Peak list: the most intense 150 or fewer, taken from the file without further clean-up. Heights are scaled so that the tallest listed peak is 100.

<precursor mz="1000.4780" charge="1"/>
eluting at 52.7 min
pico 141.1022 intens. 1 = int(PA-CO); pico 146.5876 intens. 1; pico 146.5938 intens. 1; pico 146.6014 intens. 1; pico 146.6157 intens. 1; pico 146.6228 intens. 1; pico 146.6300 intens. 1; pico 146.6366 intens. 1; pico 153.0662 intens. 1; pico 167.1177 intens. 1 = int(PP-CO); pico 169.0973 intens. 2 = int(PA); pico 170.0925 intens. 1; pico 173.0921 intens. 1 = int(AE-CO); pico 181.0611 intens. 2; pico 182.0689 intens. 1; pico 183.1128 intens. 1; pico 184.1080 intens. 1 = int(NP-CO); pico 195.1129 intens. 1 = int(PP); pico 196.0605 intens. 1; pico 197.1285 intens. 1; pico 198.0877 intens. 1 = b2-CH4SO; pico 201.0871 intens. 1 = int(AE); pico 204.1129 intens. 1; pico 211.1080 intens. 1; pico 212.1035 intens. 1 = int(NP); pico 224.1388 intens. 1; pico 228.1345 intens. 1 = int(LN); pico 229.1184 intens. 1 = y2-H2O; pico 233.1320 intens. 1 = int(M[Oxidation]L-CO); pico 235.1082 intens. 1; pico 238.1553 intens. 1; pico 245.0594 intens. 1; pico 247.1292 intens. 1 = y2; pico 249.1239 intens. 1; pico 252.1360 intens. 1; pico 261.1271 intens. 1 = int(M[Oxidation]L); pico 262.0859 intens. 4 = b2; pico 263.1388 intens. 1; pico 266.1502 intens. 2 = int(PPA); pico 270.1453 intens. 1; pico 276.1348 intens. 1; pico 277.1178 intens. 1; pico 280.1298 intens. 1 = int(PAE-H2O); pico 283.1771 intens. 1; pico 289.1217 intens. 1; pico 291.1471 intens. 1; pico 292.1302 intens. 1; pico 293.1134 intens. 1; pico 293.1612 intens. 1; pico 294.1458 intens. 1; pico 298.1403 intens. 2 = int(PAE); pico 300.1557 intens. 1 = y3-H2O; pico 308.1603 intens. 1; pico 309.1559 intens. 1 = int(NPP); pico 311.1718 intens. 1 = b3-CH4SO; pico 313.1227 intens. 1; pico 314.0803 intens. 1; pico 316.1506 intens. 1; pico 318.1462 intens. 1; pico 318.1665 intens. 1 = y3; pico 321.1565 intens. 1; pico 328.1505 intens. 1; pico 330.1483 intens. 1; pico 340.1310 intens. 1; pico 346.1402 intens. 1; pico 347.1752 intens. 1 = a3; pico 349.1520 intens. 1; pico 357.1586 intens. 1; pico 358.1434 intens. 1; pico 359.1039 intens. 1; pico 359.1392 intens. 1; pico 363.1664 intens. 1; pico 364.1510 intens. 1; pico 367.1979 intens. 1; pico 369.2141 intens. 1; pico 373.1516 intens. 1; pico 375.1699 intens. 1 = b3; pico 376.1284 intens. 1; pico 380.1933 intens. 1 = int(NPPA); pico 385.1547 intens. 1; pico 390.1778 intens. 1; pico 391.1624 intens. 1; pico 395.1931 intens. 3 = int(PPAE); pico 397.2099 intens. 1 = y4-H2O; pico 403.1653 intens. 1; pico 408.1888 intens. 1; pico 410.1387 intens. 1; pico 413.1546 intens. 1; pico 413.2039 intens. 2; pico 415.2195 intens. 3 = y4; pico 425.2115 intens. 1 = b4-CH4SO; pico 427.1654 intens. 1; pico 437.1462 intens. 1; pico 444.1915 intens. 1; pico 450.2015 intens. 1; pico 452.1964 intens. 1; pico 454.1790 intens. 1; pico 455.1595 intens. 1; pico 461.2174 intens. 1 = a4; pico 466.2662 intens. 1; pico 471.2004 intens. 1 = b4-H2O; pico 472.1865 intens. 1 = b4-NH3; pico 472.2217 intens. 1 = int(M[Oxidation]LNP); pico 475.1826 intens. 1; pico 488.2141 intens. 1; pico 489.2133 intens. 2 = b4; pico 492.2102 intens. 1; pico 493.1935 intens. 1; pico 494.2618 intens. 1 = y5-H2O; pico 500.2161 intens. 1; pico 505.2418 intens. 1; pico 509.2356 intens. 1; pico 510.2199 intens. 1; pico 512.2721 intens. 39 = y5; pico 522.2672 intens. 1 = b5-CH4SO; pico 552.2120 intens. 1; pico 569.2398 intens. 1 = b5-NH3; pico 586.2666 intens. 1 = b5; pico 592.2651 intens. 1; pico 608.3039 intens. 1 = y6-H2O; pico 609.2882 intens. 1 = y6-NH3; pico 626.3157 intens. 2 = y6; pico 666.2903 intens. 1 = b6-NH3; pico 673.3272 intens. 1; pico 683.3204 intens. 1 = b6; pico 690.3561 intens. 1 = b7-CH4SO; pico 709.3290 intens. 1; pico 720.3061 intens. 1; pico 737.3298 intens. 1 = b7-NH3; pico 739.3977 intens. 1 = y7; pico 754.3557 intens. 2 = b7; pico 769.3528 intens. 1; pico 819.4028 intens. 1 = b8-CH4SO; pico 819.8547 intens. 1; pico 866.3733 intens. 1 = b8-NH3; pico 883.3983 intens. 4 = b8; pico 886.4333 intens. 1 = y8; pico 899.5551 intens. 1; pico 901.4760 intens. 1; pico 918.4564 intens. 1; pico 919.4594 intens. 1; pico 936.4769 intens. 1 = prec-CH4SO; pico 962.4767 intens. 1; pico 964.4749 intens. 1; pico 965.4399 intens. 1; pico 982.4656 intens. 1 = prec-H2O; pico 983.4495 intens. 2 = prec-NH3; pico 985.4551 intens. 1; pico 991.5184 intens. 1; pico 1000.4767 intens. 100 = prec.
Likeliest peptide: NM[Oxidation]LNPPAEV
Posterior probability: 0.99
Theoretical neutral mass: 999.4695 Da | Precursor mass error: +1.2 ppm | Intensity explained: 88% | Protein match: X-ray repair cross-complementing protein 5 (XRCC5, P13010) | Location: 514-522 | Protein's organism: Homo sapiens | Neutral mass: 999.471 Da

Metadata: In terms of species, the sample is from Homo sapiens. Recorded for this sample: run type: fraction series; strain: SK-N-MC expressing HLA-A*02:01; material: cells; health: Ewing sarcoma; treatment: untreated; extract: HLA class I peptides (bb7.2 immunoprecipitation); fraction: 8. These peptides were analyzed without prior protease digestion. The instrument used was Orbitrap Fusion.